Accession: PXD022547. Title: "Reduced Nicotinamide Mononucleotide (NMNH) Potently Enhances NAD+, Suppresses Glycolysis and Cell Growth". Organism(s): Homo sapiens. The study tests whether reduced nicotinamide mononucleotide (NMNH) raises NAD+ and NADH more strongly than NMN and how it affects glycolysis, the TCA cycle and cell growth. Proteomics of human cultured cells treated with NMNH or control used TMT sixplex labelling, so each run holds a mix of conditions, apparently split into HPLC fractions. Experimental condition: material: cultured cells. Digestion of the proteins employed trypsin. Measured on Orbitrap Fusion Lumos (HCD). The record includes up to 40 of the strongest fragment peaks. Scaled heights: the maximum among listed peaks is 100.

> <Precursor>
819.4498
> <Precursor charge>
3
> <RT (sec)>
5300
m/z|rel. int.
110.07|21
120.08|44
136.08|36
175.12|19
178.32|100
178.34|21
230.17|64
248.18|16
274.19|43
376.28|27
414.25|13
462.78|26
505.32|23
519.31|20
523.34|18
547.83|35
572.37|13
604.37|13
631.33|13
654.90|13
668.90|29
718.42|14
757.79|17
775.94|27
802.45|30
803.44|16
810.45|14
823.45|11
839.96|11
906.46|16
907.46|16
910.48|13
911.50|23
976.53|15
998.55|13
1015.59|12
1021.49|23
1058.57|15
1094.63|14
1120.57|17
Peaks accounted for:
175.12,y1
274.19,y2
631.33,y5
906.46,y7
1021.49,y8
1120.57,y9
414.25,b5^2
462.78,b6^2
519.31,b7^2
547.83,b8^2
604.37,b9^2
668.90,b10^2
718.42,b11^2
775.94,b12^2
839.96,b13^2
810.45,b5-NH3
120.08,F immonium
230.17,cleaved tag
907.46,y7+i
Match: (+229.16)-RLAQEPLGLEVDQFLEDVR - 0.99
Modifications: a TMT 6/10/11-plex tag on the N-terminus
Theoretical neutral mass: 2455.3274 Da
Bond coverage: 12 of 18
Measured neutral mass: 2455.328 Da
Order not shown by the fragments: R1-E5, L15-D17